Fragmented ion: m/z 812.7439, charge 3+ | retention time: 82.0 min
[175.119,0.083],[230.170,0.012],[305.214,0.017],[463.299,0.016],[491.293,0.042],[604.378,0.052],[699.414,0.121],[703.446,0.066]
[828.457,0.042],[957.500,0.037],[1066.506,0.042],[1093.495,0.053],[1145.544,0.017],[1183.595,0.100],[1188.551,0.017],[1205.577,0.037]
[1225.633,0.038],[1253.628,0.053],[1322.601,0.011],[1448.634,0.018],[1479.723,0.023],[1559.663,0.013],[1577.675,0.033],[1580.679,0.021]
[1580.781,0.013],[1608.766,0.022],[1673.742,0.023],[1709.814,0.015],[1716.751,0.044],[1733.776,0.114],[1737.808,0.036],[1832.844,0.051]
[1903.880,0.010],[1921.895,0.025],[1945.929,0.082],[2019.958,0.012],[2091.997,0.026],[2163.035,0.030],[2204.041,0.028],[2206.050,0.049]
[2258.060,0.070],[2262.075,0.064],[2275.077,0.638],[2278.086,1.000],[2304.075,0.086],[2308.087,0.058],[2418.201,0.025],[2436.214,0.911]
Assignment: [TMTpro]-WIVPGGGMEPEEEPSVAAVR plus a sodium ion in place of a proton (+21.982 Da), site not determined
Posterior probability: 90%
Labelled peaks:
[175.119,0.083] (y1),[230.170,0.012] (?),[305.214,0.017] (tag ion),[463.299,0.016] (a1),[491.293,0.042] (b1),[604.378,0.052] (b2),[699.414,0.121] (y7),[703.446,0.066] (b3)
[828.457,0.042] (y8),[957.500,0.037] (y9),[1066.506,0.042] (?),[1093.495,0.053] (?),[1145.544,0.017] (?),[1183.595,0.100] (y11),[1188.551,0.017] (?),[1205.577,0.037] (?)
[1225.633,0.038] (a9),[1253.628,0.053] (b9),[1322.601,0.011] (?),[1448.634,0.018] (y13-17),[1479.723,0.023] (b11),[1559.663,0.013] (?),[1577.675,0.033] (?),[1580.679,0.021] (?)
[1580.781,0.013] (?),[1608.766,0.022] (b12),[1673.742,0.023] (?),[1709.814,0.015] (a13),[1716.751,0.044] (y17-17),[1733.776,0.114] (y17),[1737.808,0.036] (b13),[1832.844,0.051] (y18)
[1903.880,0.010] (b15-18),[1921.895,0.025] (b15),[1945.929,0.082] (y19),[2019.958,0.012] (?),[2091.997,0.026] (b17),[2163.035,0.030] (b18),[2204.041,0.028] (?),[2206.050,0.049] (?)
[2258.060,0.070] (?),[2262.075,0.064] (?),[2275.077,0.638] (?),[2278.086,1.000] (?),[2304.075,0.086] (?),[2308.087,0.058] (?),[2418.201,0.025] (?),[2436.214,0.911] (prec)

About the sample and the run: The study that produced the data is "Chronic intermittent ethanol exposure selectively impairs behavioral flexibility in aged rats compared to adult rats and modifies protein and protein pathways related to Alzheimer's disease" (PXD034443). Sample source (organism): Rattus norvegicus. Conditions of this sample: material: hippocampus; time: aged (70 weeks old at start); tmt mix: ethanol gavage and water gavage rats; fraction: 24. Cleavage enzyme: trypsin. MS used: Q Exactive HF.